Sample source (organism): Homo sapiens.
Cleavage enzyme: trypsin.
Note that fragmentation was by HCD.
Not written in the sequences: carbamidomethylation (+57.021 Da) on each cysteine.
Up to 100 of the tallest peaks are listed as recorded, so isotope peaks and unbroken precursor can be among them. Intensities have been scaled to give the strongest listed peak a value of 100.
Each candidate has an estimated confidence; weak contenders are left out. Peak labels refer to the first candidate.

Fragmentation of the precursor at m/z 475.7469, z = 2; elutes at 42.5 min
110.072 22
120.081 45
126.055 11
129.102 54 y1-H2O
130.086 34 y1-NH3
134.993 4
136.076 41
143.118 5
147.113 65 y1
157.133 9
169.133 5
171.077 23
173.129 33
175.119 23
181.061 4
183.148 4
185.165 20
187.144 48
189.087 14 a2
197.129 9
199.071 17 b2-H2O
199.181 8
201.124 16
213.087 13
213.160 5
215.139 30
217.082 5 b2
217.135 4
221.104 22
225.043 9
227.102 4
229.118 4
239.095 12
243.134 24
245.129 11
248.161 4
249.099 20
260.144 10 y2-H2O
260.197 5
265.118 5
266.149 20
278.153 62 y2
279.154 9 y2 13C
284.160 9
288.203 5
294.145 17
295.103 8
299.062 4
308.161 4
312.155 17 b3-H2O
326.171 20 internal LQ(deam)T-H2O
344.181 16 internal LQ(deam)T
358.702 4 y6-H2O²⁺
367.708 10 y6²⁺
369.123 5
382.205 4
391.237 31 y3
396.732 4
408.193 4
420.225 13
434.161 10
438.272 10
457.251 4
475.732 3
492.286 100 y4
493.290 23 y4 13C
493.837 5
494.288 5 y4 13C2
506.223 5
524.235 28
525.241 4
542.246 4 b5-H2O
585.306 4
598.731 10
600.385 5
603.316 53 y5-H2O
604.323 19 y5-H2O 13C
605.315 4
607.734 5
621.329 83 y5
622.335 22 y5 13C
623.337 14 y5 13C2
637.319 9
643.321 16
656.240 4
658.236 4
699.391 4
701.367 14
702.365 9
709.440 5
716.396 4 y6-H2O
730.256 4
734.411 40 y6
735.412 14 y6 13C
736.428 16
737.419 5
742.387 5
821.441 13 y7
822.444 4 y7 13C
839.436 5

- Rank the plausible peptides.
  ESLQ(deam)TLMK, probability 0.99

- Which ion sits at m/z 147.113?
  At m/z 147.113: y1, corresponding to the last residue (K), charge 1+.

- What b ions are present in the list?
  b2.